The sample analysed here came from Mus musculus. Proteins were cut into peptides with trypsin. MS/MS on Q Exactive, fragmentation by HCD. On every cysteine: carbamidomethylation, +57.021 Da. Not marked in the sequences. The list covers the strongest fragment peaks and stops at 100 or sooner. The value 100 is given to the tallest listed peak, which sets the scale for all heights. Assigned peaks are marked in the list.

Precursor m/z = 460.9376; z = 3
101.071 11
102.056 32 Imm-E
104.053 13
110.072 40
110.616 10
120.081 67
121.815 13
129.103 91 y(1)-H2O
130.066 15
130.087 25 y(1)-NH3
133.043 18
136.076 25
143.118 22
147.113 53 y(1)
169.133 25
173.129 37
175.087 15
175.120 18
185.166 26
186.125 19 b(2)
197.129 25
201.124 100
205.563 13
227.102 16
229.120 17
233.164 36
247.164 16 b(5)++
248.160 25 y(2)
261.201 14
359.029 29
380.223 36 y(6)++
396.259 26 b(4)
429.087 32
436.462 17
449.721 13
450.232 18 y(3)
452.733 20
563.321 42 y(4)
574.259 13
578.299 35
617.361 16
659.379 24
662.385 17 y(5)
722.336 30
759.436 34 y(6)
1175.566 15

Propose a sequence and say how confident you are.
GKPLPEPVLW(+15.99)TK
Certainty: probable
Runners-up: none found

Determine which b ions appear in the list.
b2, b4 and b5.

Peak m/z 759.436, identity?
At m/z 759.436: y(6), corresponding to the last 6 residues (PVLWTK), charge 1+.

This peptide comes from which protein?
Cell adhesion molecule 2 (Cadm2, Q8BLQ9), residues 252 to 263.